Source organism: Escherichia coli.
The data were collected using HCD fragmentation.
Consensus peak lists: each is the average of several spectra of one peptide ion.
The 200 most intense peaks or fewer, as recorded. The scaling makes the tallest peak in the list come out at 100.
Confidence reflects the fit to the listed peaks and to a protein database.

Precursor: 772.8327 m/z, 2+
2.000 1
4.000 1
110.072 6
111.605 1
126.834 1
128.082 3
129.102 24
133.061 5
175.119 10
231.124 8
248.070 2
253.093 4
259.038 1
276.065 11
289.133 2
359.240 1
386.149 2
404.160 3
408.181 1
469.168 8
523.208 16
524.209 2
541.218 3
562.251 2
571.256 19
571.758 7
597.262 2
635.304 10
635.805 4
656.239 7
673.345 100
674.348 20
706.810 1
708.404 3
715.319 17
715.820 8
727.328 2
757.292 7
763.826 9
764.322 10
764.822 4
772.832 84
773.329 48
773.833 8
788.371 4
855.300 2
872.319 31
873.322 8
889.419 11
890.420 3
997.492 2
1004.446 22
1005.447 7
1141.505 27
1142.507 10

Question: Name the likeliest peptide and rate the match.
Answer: DC[+57.0215]KHDTDPGC[+57.0215]AIR
Confidence in the match: 99%

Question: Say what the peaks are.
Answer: imm. H at 110.072 | y1 at 175.119 | a2 at 248.070 | internal HD at 253.093 | b2 at 276.065 | internal C[+57.0215]K at 289.133 | y3 at 359.240 | b3-H2O at 386.149 | b3 at 404.160 | internal HDTD at 469.168 | b4-H2O at 523.208 | b4-H2O isotope at 524.209 | b4 at 541.218 | y10-H2O^2 at 562.251 | y10^2 at 571.256 | y10^2 isotope at 571.758 | y11^2 at 635.304 | y11^2 isotope at 635.805 | b5 at 656.239 | y6 at 673.345 | y6 isotope at 674.348 | y12-NH3^2 at 706.810 | y12^2 at 715.319 | y12^2 isotope at 715.820 | b6 at 757.292 | precursor-H2O^2 at 763.826 | precursor-NH3^2 at 764.322 | precursor-NH3^2 isotope at 764.822 | precursor^2 at 772.832 | precursor^2 isotope at 773.329 | precursor^2 2nd isotope at 773.833 | y7 at 788.371 | b7-NH3 at 855.300 | b7 at 872.319 | b7 isotope at 873.322 | y8 at 889.419 | y8 isotope at 890.420 | y9 at 1004.446 | y9 isotope at 1005.447 | y10 at 1141.505 | y10 isotope at 1142.507

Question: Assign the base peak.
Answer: At m/z 673.345: y6, corresponding to the last 6 residues (PGCAIR), charge 1+.

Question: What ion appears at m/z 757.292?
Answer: The m/z 757.292 peak is b6, meaning the first 6 residues (DCKHDT), charge 1+.